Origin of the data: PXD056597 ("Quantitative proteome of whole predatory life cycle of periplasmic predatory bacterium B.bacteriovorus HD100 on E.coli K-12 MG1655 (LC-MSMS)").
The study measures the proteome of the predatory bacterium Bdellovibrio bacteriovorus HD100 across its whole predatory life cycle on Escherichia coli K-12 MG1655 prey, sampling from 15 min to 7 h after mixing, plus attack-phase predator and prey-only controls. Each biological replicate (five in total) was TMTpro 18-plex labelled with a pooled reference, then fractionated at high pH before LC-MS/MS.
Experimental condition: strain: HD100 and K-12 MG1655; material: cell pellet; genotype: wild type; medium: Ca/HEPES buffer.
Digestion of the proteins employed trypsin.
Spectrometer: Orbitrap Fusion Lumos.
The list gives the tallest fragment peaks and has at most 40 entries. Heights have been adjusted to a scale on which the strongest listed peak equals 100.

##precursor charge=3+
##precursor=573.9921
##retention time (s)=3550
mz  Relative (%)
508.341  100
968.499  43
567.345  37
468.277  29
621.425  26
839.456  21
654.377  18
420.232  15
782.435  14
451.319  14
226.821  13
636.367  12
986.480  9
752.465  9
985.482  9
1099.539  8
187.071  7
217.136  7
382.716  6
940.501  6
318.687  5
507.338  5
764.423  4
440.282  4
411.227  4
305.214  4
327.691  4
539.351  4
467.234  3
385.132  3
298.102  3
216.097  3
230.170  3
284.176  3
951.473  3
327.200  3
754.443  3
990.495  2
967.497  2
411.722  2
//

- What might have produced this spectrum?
  (tmtpro)-YVSQGEMIGK(tmtpro) (99%)

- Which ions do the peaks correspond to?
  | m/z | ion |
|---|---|
| 451.32 | y1 +K(tmtpro) |
| 508.34 | y2 +G |
| 621.43 | y3 +I |
| 752.47 | y4 +M |
| 468.28 | b1 +(tmtpro)-Y |
| 567.35 | b2 +V |
| 654.38 | b3 +S |
| 782.44 | b4 +Q |
| 839.46 | b5 +G |
| 968.50 | b6 +E |
| 1099.54 | b7 +M |
| 636.37 | b3-H2O |
| 764.42 | b4-H2O |
| 951.47 | b6-NH3 |
| 440.28 | a1 |
| 539.35 | a2 |
| 754.44 | a4 |
| 940.50 | a6 |
| 187.07 | internal GE |
| 216.10 | internal SQ |
| 305.21 | intact tag |

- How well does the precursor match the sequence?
  We calculate m/z 573.9914, so the error is +1.3 ppm.

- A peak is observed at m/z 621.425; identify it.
  Identity of m/z 621.425: y3 - the last 3 residues (IGK), charge 1+.

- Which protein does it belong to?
  Stress response protein (yhbH, Q6MR69), residues 25 to 34.